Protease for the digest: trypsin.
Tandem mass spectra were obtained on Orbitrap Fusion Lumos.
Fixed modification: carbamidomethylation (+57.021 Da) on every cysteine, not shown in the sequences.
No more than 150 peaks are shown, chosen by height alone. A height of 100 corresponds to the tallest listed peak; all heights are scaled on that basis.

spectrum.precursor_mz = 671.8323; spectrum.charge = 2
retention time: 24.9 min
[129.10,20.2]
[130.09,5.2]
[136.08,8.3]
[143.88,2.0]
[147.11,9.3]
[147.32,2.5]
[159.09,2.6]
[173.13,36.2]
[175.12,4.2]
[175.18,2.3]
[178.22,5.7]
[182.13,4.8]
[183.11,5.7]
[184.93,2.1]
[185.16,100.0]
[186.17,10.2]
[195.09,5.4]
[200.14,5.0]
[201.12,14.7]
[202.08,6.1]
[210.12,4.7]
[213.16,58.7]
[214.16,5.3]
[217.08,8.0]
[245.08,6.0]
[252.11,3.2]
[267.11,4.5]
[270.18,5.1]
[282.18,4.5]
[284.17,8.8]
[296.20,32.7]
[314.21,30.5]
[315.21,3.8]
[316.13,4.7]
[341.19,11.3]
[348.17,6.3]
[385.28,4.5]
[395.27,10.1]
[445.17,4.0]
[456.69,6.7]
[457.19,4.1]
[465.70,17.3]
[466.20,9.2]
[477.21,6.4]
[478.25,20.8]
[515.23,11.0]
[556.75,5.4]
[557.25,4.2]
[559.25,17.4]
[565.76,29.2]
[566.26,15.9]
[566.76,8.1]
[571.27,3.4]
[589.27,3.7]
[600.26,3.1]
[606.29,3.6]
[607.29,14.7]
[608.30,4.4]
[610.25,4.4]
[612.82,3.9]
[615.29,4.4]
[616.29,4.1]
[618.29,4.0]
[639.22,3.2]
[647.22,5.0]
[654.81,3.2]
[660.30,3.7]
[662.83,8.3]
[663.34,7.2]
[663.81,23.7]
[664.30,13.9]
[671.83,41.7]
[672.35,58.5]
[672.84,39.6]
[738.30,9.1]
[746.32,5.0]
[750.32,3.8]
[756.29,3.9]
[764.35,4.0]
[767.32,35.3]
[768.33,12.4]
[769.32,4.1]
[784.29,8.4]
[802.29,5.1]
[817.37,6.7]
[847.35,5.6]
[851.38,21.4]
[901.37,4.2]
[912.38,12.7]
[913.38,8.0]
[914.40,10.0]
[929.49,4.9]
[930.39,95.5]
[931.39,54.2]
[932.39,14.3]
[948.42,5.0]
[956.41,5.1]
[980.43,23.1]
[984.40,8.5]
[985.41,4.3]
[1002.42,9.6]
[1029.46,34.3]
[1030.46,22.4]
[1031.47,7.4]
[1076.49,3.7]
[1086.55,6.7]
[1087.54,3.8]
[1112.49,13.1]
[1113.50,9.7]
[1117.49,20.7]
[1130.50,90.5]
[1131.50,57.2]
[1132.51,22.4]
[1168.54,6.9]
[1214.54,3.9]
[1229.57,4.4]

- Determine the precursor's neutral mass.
  1341.650 Da. Working: subtract the proton mass 1.00728 from the m/z, then multiply by 2.

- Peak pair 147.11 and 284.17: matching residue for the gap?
  The gap comes to 137.06. The residue that fits is histidine (H), residue mass 137.06.

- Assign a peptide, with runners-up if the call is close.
  LVTVYCEHGHK
Posterior probability: 0.99

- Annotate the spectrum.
  129.10 y1-H2O, 130.09 y1-NH3, 136.08 immonium Y, 147.11 y1, 173.13 internal VT-CO, 183.11 internal VT-H2O, 185.16 a2, 186.17 a2 isotope, 195.09 internal HG, 201.12 internal VT, 213.16 b2, 214.16 b2 isotope, 267.11 internal EH, 284.17 y2, 296.20 b3-H2O, 314.21 b3, 315.21 b3 isotope, 341.19 y3, 395.27 b4-H2O, 456.69 y7-H2O^2, 457.19 y7-H2O^2 isotope, 465.70 y7^2, 466.20 y7^2 isotope, 478.25 y4, 515.23 y8^2, 556.75 y9-H2O^2, 557.25 y9-H2O^2 isotope, 565.76 y9^2, 566.26 y9^2 isotope, 566.76 y9^2 2nd isotope, 606.29 y10-H2O^2, 607.29 y5, 608.30 y5 isotope, 615.29 y10^2, 662.83 prec-H2O^2, 671.83 prec^2, 767.32 y6, 768.33 y6 isotope, 912.38 y7-H2O, 913.38 y7-H2O isotope, 930.39 y7, 931.39 y7 isotope, 932.39 y7 2nd isotope, 1029.46 y8, 1030.46 y8 isotope, 1031.47 y8 2nd isotope, 1112.49 y9-H2O, 1113.50 y9-H2O isotope, 1130.50 y9, 1131.50 y9 isotope, 1132.51 y9 2nd isotope, 1229.57 y10